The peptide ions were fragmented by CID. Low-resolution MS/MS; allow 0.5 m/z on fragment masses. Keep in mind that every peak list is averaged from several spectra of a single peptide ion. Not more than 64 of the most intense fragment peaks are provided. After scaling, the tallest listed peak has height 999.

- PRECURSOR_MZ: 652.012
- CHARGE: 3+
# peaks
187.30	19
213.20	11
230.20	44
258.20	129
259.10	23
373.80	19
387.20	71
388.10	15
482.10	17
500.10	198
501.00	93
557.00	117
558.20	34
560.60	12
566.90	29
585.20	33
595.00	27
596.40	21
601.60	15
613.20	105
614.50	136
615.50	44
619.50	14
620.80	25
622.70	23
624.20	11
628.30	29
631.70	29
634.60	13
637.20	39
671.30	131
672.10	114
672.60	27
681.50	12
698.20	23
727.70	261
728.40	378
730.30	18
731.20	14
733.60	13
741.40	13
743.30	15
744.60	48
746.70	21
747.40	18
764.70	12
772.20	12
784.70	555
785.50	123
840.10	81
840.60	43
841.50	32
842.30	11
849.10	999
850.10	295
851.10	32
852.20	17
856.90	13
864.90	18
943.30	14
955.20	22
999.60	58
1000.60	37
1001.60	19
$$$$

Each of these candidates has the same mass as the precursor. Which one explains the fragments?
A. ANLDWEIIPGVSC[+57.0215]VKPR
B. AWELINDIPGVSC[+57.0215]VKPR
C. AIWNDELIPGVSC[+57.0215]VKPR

B, i.e. AWELINDIPGVSC[+57.0215]VKPR. Compare the matched b and y ions: 8 for A, 15 for B and 8 for C.

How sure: high
Fragment annotation: 999.60 y(9), 557.00 y(10) 2+ +I, 614.50 y(11) 2+ +D, 671.30 y(12) 2+ +N, 784.70 y(14) 2+ +LI, 849.10 y(15) 2+ +E, 258.20 b(2) +AW, 387.20 b(3) +E, 613.20 b(5) +LI, 840.10 y(15)-H2O 2+, 230.20 a(2), 500.10 b(4) or y(9) 2+, 388.10 b(3) iso1, 1000.60 y(9) iso1